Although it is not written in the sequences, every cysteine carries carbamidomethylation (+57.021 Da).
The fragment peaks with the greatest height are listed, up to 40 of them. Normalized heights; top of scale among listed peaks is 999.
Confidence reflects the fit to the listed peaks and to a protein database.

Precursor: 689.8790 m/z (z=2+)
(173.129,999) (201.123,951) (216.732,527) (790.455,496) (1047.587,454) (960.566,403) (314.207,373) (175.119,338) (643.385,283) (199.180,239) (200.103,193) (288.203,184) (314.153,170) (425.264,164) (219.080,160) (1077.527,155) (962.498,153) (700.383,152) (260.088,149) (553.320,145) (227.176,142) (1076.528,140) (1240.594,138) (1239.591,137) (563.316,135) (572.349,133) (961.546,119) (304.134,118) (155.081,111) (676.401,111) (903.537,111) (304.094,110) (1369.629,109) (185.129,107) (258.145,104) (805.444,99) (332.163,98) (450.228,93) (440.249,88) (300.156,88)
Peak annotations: 175.12 is y1, 288.20 is y2, 572.35 is y5, 643.39 is y6, 790.46 is y7, 903.54 is y8, 960.57 is y9, 1047.59 is y10, 219.08 is b2, 332.16 is b3, 314.15 is b3-18, 258.15 is int(LSG)
Ranking:
1) MSLSGLFANAVLR (confidence 0.99)
Chemical formula: C61H103N17O17S | Calculated mass: 1377.7439 Da | Error: -0.3 ppm | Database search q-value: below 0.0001
Probable co-eluting peptide: SLLLAGAAEYDNFFQHLR/3 at m/z 689.02, with 201.12 is b2, 314.21 is b3, 425.26 is y3, 553.32 is y4, 700.38 is y5, 1076.53 is y8, 1239.59 is y9

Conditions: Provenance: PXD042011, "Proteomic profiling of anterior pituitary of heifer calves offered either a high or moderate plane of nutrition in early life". The sample material stems from Bos taurus. Experimental condition: material: anterior pituitary; time: 21 weeks of age. Proteins were cut into peptides with trypsin. Fragment spectra were generated by HCD and measured on Q Exactive HF.